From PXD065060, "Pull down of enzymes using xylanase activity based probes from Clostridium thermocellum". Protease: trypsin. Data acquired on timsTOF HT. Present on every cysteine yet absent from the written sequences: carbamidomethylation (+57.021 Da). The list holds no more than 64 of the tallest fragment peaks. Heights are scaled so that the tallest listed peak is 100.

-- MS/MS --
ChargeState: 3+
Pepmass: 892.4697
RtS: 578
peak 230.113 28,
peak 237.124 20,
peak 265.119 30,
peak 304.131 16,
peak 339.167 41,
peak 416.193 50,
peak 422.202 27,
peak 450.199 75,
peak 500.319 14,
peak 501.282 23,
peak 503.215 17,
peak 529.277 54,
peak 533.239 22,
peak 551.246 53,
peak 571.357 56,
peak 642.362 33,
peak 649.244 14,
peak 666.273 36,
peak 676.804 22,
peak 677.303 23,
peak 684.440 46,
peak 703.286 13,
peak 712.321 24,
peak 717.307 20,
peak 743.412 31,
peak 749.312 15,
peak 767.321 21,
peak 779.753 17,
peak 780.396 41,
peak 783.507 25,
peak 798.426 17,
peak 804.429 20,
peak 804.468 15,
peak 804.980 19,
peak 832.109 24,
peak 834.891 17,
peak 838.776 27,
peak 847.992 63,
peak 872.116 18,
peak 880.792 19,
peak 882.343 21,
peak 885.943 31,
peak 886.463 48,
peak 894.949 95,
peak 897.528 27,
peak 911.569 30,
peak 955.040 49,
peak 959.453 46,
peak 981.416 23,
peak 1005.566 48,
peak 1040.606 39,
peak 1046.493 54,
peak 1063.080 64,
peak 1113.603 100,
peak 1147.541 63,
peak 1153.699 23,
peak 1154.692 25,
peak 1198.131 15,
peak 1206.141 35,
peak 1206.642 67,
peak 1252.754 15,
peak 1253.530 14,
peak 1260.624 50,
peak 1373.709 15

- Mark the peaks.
  500.32 (y4) | 571.36 (y5 +A) | 684.44 (y6 +I) | 783.51 (y7 +V) | 911.57 (y8 +Q) | 1040.61 (y9 +E) | 1153.70 (y10 +L) | 1252.75 (y11 +V) | 847.99 (y16^2+) | 897.53 (y17^2+ +V) | 955.04 (y18^2+ +D) | 1005.57 (y19^2+ +T) | 1063.08 (y20^2+ +D) | 1113.60 (y21^2+ +T) | 1206.14 (y23^2+ +GQ) | 804.43 (y23^3+) | 265.12 (b2 +YT) | 450.20 (b4 +GQ) | 551.25 (b5 +T) | 666.27 (b6 +D) | 767.32 (b7 +T) | 882.34 (b8 +D) | 981.42 (b9 +V) | 1253.53 (b12 +SGQ) | 304.13 (b3-H2O) | 533.24 (b5-H2O) | 649.24 (b6-NH3) | 749.31 (b7-H2O) | 237.12 (a2) | 422.20 (a4) | 886.46 (precursor-H2O^3+) | 230.11 (int QT) | 1206.64 (y23^2+ iso1)

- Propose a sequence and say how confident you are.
  YTGQTDTDVSGQVAVLEQVIAQKPK
Reliability: almost certain, 99%